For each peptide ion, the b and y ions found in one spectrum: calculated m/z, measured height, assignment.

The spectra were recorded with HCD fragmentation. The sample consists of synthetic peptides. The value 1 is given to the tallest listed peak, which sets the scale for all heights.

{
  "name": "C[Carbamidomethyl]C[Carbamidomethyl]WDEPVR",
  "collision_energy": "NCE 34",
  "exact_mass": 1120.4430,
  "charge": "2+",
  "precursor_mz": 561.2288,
  "x": [175.12, 274.19, 321.07, 371.24, 481.21, 500.28, 507.15, 615.31, 622.17, 801.39, 947.34, 961.42],
  "intensity": [0.466, 0.030, 0.339, 0.538, 0.023, 0.625, 0.029, 0.664, 0.037, 1.000, 0.035, 0.247],
  "ann": ["y(1)", "y(2)", "b(2)", "y(3)", "y(7)(2+)", "y(4)", "b(3)", "y(5)", "b(4)", "y(6)", "b(7)", "y(7)"]
}

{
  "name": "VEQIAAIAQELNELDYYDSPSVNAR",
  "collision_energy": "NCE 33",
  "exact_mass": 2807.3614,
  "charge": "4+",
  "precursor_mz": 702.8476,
  "x": [175.12, 229.12, 322.18, 357.18, 360.20, 365.70, 459.27, 470.26, 541.30, 546.30, 612.34, 643.35, 725.42, 730.38, 796.46, 845.41, 1008.47, 1053.56, 1171.54, 1286.56],
  "intensity": [0.241, 0.262, 0.327, 0.573, 0.127, 0.049, 0.123, 0.128, 0.113, 0.410, 0.425, 1.000, 0.238, 0.581, 0.044, 0.580, 0.268, 0.089, 0.151, 0.142],
  "ann": ["y(1)", "b(2)", "y(6)(2+)", "b(3)", "y(3)", "y(7)(2+)", "y(4)", "b(4)", "b(5)", "y(5)", "b(6)", "y(6)", "b(7)", "y(7)", "b(8)", "y(8)", "y(9)", "b(10)", "y(10)", "y(11)"]
}

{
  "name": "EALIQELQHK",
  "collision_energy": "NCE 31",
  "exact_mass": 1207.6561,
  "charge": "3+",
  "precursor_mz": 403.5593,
  "x": [147.11, 201.09, 263.16, 314.17, 391.71, 412.23, 427.26, 448.25, 504.80, 525.31, 555.31, 654.36, 782.42, 895.50],
  "intensity": [0.364, 0.101, 0.077, 0.020, 0.506, 0.143, 0.003, 1.000, 0.248, 0.305, 0.020, 0.594, 0.425, 0.017],
  "ann": ["y(1)", "b(2)", "y(4)(2+)", "b(3)", "y(6)(2+)", "y(3)", "b(4)", "y(7)(2+)", "y(8)(2+)", "y(4)", "b(5)", "y(5)", "y(6)", "y(7)"]
}

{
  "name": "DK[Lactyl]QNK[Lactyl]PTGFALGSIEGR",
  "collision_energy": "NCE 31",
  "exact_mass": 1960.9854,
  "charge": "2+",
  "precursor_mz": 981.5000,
  "x": [175.12, 232.14, 316.15, 361.18, 444.21, 474.27, 507.25, 554.29, 558.25, 561.30, 602.82, 616.30, 618.32, 672.84, 702.88, 731.40, 758.37, 759.90, 802.44, 823.93, 956.47, 1006.53, 1013.49, 1107.58, 1160.56, 1204.63, 1231.60, 1401.70, 1404.75, 1518.79, 1646.85],
  "intensity": [0.154, 0.107, 0.239, 0.159, 0.168, 0.069, 0.005, 0.008, 0.139, 0.063, 0.029, 0.003, 0.173, 0.007, 0.033, 0.153, 0.356, 0.007, 0.124, 0.003, 0.001, 0.122, 0.003, 0.041, 0.020, 1.000, 0.004, 0.008, 0.075, 0.123, 0.017],
  "ann": ["y(1)", "y(2)", "b(2)", "y(3)", "b(3)", "y(4)", "b(8)(2+)", "y(11)(2+)", "b(4)", "y(5)", "y(12)(2+)", "b(10)(2+)", "y(6)", "b(11)(2+)", "y(13)(2+)", "y(7)", "b(5)", "y(14)(2+)", "y(8)", "y(15)(2+)", "b(7)", "y(10)", "b(8)", "y(11)", "b(9)", "y(12)", "b(10)", "b(12)", "y(13)", "y(14)", "y(15)"]
}

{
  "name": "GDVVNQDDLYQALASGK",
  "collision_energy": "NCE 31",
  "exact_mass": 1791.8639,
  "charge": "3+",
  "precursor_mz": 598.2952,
  "x": [147.11, 173.06, 204.13, 238.15, 272.12, 291.17, 362.20, 419.23, 475.29, 485.24, 546.32, 674.38, 728.32, 837.45, 843.35, 950.53, 956.43, 1065.56, 1180.58, 1422.69],
  "intensity": [0.156, 1.000, 0.109, 0.018, 0.246, 0.226, 0.167, 0.057, 0.196, 0.012, 0.375, 0.285, 0.034, 0.112, 0.004, 0.023, 0.050, 0.028, 0.035, 0.009],
  "ann": ["y(1)", "b(2)", "y(2)", "y(5)(2+)", "b(3)", "y(3)", "y(4)", "y(8)(2+)", "y(5)", "b(5)", "y(6)", "y(7)", "b(7)", "y(8)", "b(8)", "y(9)", "b(9)", "y(10)", "y(11)", "y(13)"]
}

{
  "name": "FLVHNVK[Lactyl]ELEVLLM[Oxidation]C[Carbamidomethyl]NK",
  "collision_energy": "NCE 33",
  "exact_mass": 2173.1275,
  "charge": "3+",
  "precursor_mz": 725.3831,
  "x": [147.11, 261.16, 261.16, 455.76, 520.28, 611.33, 641.35, 710.40, 910.51, 1039.56, 1152.64, 1281.68],
  "intensity": [0.426, 0.297, 0.297, 0.176, 0.424, 0.382, 0.159, 0.377, 0.354, 1.000, 0.325, 0.340],
  "ann": ["y(1)", "y(2)", "b(2)", "b(7)(2+)", "b(8)(2+)", "b(5)", "b(10)(2+)", "b(6)", "b(7)", "b(8)", "b(9)", "b(10)"]
}